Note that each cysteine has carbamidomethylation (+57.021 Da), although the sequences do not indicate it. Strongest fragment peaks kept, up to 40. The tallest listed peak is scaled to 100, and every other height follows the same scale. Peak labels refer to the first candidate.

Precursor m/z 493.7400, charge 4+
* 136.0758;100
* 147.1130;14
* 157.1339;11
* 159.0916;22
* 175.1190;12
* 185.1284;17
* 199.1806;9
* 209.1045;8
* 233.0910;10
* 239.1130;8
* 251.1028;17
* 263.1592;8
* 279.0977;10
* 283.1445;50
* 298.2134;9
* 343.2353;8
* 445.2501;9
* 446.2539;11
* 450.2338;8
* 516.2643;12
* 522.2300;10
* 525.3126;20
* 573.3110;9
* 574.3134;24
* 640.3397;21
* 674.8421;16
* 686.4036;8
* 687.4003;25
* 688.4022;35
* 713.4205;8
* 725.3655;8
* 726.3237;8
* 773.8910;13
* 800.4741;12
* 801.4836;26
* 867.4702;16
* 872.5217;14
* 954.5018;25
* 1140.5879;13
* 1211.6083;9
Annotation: 147.11 [y1 +K]; 525.31 [y4 +HQL]; 263.16 [y4²⁺]; 640.34 [y5 +D]; 867.47 [y8 +GGL]; 954.50 [y9 +S]; 1140.59 [y10 +W]; 1211.61 [y11 +A]; 674.84 [y12²⁺ +H]; 450.23 [y12³⁺]; 725.37 [y13²⁺ +T]; 773.89 [y14²⁺ +P]; 516.26 [y14³⁺]; 283.14 [a2]; 209.10 [HA internal]; 239.11 [TH internal]; 251.10 [YD-CO internal]; 279.10 [YD internal]; 136.08 [imm(Y)]; 159.09 [imm(W)]
Rank 1: FYDPTHAWSGGLDHQLK (99%)
Molecular formula: C91H126N24O26; Calculated monoisotopic mass: 1970.9275 Da; Matched intensity: 59%; Source protein: Mitotic checkpoint protein BUB3 (BUB3, O43684); Protein positions: 64-80; Specificity: one end was not made by the enzyme

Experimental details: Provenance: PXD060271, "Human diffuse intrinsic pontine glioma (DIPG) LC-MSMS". The origin of the sample is Homo sapiens. Experimental condition: material: cells; extract: anti-Flag immunoprecipitation. Digestion was done with trypsin. Instrument: Q Exactive HF, HCD.